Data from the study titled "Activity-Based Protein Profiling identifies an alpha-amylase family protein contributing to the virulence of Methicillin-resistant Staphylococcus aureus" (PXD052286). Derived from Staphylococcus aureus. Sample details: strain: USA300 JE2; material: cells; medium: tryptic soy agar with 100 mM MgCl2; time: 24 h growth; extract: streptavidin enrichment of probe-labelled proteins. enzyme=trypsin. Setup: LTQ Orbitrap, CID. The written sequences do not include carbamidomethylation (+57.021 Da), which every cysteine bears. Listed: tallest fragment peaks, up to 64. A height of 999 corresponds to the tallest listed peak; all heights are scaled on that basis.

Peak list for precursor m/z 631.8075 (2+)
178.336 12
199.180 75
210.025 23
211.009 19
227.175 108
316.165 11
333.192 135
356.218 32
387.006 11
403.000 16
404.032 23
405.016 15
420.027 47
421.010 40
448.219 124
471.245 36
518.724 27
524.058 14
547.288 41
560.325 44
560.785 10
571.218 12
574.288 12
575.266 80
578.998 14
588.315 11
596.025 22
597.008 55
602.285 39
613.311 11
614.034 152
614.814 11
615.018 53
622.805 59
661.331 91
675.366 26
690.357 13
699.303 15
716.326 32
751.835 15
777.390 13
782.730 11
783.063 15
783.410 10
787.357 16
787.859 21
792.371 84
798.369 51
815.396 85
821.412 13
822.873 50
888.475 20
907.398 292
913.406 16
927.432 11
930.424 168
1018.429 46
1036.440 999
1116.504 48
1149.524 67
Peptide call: ILEDMNVDWK
Est. probability: 99%
Calculated mass: 1261.6013 Da | Precursor mass error: -0.7 ppm | Intensity explained: 77% | Cleavages seen: 9 of 9 | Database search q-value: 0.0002 | Observed mass: 1261.600 Da | Residues whose order the peaks leave open: none
Peak labels:
m/z 199.180: a2
m/z 227.175: b2
m/z 316.165: y2-NH3
m/z 333.192: y2
m/z 356.218: b3
m/z 448.219: y3
m/z 471.245: b4
m/z 518.724: y8++
m/z 547.288: y4
m/z 574.288: a5
m/z 575.266: y9++
m/z 602.285: b5
m/z 622.805: precursor-H2O++
m/z 661.331: y5
m/z 699.303: b6-NH3
m/z 716.326: b6
m/z 792.371: y6
m/z 798.369: b7-NH3
m/z 815.396: b7
m/z 907.398: y7
m/z 913.406: b8-NH3
m/z 930.424: b8
m/z 1018.429: y8-H2O
m/z 1036.440: y8
m/z 1116.504: b9
m/z 1149.524: y9